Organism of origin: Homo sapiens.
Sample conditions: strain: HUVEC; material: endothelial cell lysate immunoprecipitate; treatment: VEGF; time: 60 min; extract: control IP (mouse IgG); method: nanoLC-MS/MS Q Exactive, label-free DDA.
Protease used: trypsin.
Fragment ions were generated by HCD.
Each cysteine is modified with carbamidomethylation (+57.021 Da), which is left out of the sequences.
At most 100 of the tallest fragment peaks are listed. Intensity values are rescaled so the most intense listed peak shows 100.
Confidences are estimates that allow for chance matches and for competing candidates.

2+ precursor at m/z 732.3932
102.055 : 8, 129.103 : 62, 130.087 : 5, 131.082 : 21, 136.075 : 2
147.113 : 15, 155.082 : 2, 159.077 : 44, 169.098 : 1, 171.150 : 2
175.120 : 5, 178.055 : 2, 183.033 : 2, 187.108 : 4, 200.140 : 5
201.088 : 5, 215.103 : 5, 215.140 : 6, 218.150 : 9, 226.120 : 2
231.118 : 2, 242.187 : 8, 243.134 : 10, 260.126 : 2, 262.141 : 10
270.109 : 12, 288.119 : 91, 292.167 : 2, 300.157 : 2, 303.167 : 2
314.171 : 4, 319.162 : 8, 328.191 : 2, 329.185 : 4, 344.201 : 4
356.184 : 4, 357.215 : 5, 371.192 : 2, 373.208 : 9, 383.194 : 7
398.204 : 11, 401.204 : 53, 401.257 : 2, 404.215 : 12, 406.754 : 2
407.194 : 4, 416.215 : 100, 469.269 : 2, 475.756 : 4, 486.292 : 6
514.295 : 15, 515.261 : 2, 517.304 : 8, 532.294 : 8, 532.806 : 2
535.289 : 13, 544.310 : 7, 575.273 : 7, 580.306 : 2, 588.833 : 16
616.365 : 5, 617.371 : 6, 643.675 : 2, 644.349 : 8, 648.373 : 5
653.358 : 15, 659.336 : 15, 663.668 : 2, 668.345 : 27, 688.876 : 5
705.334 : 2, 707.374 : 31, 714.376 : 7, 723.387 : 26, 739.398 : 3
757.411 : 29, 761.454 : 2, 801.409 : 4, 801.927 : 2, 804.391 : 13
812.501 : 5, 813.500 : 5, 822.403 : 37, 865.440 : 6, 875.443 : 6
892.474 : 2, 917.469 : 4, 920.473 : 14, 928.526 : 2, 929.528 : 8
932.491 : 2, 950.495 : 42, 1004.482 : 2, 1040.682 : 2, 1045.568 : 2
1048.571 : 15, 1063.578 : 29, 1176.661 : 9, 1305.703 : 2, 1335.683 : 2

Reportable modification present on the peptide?
Negative.

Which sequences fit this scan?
{"SAELLKDYKPGDK": 0.99}

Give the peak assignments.
y1 = 147.113, y2 = 262.141, y3 = 319.162, y4 = 416.215, y5 = 544.310, y6 = 707.374, y7 = 822.403, y8 = 950.495, y8^2+ = 475.756, y9 = 1063.578, y9^2+ = 532.294, y10 = 1176.661, y10^2+ = 588.833, y11 = 1305.703, y11^2+ = 653.358, y12^2+ = 688.876, b2 = 159.077, b3 = 288.119, b4 = 401.204, b7 = 757.411, b8 = 920.473, b9 = 1048.571, b12^2+ = 659.336, y1-18 = 129.103, y1-17 = 130.087, y4-18 = 398.204, y7-18 = 804.391, y8-18 = 932.491, y9-18 = 1045.568, y11-18^2+ = 644.349, b3-18 = 270.109, b4-18 = 383.194, b7-18 = 739.398, a2 = 131.082, a3 = 260.126, a4 = 373.208, a8 = 892.474, precursor-18^2+ = 723.387, int PG = 155.082, int AE = 201.088, int EL-28 = 215.140, int LK = 242.187, int EL = 243.134, int YK = 292.167, int AEL = 314.171, int LKD = 357.215, int KDY = 407.194, int KDYK = 535.289, immonium E = 102.055, immonium Y = 136.075

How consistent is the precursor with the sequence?
Calc. m/z 732.3907, error +3.5 ppm.

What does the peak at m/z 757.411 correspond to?
The peak at m/z 757.411 is the ion b7, which here means the first 7 residues (SAELLKD), charge 1+.